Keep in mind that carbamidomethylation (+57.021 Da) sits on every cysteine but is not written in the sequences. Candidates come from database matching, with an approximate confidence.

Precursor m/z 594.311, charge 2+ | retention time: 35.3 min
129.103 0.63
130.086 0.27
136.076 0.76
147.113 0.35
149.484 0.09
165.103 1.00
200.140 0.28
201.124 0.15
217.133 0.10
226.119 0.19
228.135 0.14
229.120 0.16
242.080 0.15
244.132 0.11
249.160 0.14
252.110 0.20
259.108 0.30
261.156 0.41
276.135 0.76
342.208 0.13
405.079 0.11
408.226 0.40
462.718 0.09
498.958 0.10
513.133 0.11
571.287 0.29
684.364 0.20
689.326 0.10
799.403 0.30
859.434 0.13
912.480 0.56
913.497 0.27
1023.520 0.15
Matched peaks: 147.11: y1 +K | 261.16: y2 +N | 408.23: y3 +F | 571.29: y4 +Y | 684.36: y5 +I | 799.40: y6 +D | 912.48: y7 +I | 276.14: b2 +FQ | 129.10: y1-H2O | 130.09: y1-NH3 | 244.13: y2-NH3 | 1023.52: y8-NH3 | 259.11: b2-NH3 | 201.12: int. ID-CO | 229.12: int. ID | 136.08: imm Y
Call: FQIDIYFNK (very strong)
Mods: none
Formula: C58H82N12O15
Explained intensity: 64%
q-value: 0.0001
Order taken from the database: F1-Q2

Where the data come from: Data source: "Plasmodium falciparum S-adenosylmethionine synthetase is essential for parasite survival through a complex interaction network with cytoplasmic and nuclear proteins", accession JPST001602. The sample: organism: Plasmodium falciparum; strain: NF54; extract: streptavidin pull-down of biotinylated proteins; method: nanoLC-MS/MS Orbitrap Exploris 480 DDA positive mode. The sample was digested using trypsin. Frag. method: HCD.